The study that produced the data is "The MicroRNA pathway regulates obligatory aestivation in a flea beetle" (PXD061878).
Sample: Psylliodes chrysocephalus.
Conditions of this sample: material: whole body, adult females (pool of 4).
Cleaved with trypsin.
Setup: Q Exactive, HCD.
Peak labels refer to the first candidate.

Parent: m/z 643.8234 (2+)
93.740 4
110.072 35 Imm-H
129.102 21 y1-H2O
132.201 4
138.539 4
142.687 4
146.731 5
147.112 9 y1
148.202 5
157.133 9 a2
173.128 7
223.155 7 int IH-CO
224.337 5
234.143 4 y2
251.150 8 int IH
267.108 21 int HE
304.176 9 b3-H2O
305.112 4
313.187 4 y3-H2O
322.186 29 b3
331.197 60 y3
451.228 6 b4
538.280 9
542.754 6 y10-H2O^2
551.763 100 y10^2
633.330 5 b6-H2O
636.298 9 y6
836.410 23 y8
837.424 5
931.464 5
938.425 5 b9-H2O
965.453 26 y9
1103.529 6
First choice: AIHETVSSMPSK, confident
PTMs: none
Elemental formula: C54H91N15O19S
Monoisotopic mass: 1285.6336 Da
Mass error: -1.1 ppm
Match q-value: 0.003
From protein: Aspartate aminotransferase (PSYICH_LOCUS5373, A0A9P0CRM2)
Location: 396-407
Organism: Psylliodes chrysocephalus
Precursor neutral mass: 1285.632 Da
Residues the ladder does not order: A1-I2, T5-V6, S7-M9